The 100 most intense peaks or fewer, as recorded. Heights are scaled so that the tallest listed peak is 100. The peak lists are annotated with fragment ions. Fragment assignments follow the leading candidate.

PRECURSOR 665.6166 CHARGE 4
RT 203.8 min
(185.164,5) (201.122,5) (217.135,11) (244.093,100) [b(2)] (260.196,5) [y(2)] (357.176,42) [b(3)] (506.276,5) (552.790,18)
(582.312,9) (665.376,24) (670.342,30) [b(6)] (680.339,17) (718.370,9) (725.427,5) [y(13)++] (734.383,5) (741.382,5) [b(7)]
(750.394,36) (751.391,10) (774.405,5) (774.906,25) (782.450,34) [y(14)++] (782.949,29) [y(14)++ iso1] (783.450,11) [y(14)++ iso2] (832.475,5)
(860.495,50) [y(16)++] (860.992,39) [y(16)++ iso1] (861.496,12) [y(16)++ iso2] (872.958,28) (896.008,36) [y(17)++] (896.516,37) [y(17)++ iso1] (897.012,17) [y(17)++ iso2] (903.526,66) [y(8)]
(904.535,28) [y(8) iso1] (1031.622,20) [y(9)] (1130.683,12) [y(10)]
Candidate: DQIIEAAQAGVNGYVVKPFTAQVLK
Estimated confidence: high
Runners-up: none found
Formula: C121H195N31O36
Mass error: -0.3 ppm
Matched intensity: 73%
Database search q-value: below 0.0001
Protein match: Response regulator for chemotactic signal transduction (cheY, Q88EW2)
Location: 88-112
Measured neutral mass: 2658.437 Da

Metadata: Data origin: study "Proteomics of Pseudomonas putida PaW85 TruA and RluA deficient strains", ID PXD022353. Sample: Pseudomonas putida KT2440. Experimental condition: strain: PaW85 (KT2440 isogenic); material: whole cells; genotype: rluA deletion; medium: M9 glucose + casamino acids; time: mid-log phase. The peptides come from proteins digested with trypsin. MS instrument: LTQ Orbitrap XL.